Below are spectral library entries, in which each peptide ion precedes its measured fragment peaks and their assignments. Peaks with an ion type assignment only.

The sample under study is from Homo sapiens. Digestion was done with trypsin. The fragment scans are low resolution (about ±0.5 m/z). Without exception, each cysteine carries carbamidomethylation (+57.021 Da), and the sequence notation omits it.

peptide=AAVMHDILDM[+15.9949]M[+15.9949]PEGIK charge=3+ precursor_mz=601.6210
272.13 11 y5++
317.24 9 y3
345.67 10 y6++
426.26 9 b8++
467.97 17 y8-H2O++
476.86 44 y8++
484.10 27 b9++
533.51 44 y9++
543.26 94 y5
630.99 41 b11++
690.32 26 y6
706.97 12 y12-H2O++
738.51 51 b7
763.38 11 b14-H2O++
772.82 46 b14++
781.58 58 y13++
829.25 100 b15++
831.05 85 y14++
851.61 35 b8
866.78 24 y15++
952.48 19 y8
966.51 22 b9
Confidence: near certain, 99%

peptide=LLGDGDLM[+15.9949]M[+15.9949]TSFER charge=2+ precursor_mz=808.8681
286.25 3 y2-H2O
304.19 4 y2
399.31 9 b4
451.32 6 y3
467.22 3 y7++
538.38 15 y4
553.27 5 b6-H2O
571.38 5 b6
639.35 23 y5
684.47 9 b7
686.86 24 y12-H2O++
695.67 100 y12++
752.70 28 y13++
799.59 34 precursor-H2O++
933.48 20 y7
1046.63 11 y8
1047.53 5 y8 iso1
1218.61 14 y10
1219.54 6 y10 iso1
1390.64 7 y12
Confidence: near certain, 99%

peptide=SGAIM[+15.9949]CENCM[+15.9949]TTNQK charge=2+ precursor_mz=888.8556
329.13 11 b4
389.18 10 y3
490.21 20 y4
591.31 23 y5
592.22 10 y5 iso1
651.36 14 y10++
724.90 100 y11++
738.41 25 y6
747.33 22 b7-H2O
765.25 29 b7
816.60 54 y13++
995.38 17 y8-NH3
1012.36 39 y8
1013.36 19 y8 iso1
1141.42 48 y9
1169.35 24 b10-NH3
1170.32 12 b10-NH3 iso1
1448.53 25 y11
1502.50 16 b13
Confidence: near certain, 99%

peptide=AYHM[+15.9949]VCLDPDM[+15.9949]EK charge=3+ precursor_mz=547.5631
235.08 3 b2
258.23 3 y2-H2O
318.33 31 y5++
375.88 16 y6++
389.74 14 b6++
432.23 12 y7++
446.35 24 b7++
503.76 77 b8++
538.17 70 y4
538.98 21 y4 iso1
635.33 100 y5 or y10++
750.46 20 y6
751.53 4 y6 iso1
778.15 14 b6
779.21 8 b6 iso1
863.56 7 y7
864.46 3 y7 iso1
891.46 7 b7
1006.40 8 b8
Confidence: near certain, 99%